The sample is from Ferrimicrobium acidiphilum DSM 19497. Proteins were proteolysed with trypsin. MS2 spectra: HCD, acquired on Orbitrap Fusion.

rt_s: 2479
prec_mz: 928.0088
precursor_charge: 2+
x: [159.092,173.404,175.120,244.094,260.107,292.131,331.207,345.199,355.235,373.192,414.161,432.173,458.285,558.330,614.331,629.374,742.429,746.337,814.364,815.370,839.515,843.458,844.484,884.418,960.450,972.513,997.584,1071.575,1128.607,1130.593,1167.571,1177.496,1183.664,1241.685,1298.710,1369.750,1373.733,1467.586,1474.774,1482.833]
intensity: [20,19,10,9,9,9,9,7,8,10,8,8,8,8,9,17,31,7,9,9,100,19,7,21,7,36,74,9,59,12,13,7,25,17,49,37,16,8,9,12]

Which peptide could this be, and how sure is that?
MAGLLAGLGVETPGVTVNR
Confidence: high, 99%
Other possibilities: none close

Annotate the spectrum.
175.120  y1
260.107  b3
345.199  a4
355.235  internal AGLL
373.192  b4
614.331  b7
742.429  y7
972.513  y9
1071.575  y10
1128.607  y11
1241.685  y12
1298.710  y13
1369.750  y14
1482.833  y15
Apparently also in the isolation window: SSSTSPSGSATSGTITWWASPIAQVGVR/3 at m/z 926.79, with y3 331.207, y6 629.374, y8 839.515, y10 997.584, y11 1183.664